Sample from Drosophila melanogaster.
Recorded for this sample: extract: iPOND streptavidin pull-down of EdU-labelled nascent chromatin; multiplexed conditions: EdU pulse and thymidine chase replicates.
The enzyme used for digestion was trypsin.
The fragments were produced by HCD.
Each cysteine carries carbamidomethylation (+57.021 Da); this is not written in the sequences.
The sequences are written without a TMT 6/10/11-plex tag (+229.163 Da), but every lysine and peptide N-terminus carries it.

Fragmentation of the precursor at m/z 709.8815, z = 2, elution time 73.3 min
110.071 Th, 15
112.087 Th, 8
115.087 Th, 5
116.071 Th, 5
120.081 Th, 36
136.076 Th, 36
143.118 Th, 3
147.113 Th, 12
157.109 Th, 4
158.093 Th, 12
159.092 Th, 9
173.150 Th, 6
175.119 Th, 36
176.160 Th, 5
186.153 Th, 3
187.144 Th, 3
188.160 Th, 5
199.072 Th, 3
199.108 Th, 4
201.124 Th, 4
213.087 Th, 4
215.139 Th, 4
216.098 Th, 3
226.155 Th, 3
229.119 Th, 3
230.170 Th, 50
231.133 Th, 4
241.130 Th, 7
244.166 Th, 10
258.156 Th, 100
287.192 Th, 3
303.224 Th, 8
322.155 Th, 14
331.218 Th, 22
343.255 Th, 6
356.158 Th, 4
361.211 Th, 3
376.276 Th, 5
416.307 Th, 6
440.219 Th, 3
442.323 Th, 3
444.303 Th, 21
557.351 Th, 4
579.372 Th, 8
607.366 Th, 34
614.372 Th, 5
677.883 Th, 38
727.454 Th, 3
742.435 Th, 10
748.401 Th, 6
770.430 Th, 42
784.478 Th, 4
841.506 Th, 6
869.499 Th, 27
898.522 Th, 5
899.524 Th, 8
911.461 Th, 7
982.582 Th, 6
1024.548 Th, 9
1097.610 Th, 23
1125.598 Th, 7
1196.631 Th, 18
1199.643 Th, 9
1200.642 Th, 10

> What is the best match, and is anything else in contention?
TLYYVLDM[+15.9949]R (confident, 99%)

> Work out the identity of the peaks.
112.087 → immonium R-NH3
136.076 → immonium Y
157.109 → y1-H2O
158.093 → y1-NH3
175.119 → y1
230.170 → whole tag
258.156 → y2-CH4SO
303.224 → a1
322.155 → y2
331.218 → b1
416.307 → a2
440.219 → internal LYY
444.303 → b2
579.372 → a3
607.366 → b3
677.883 → parent-CH4SO^2+
742.435 → a4
748.401 → y6-CH4SO
770.430 → b4
841.506 → a5
869.499 → b5
911.461 → y7-CH4SO
982.582 → b6
1024.548 → y8-CH4SO
1097.610 → b7

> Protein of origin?
LD08826p (Dmel\CG12935, Q7JW07), residues 204 to 212.

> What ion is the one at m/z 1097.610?
The annotation at m/z 1097.610 is b7, which stands for the first 7 residues (TLYYVLD), charge 1+.

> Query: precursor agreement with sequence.
Taking 709.8812 as the calculated m/z, the error equals +0.4 ppm.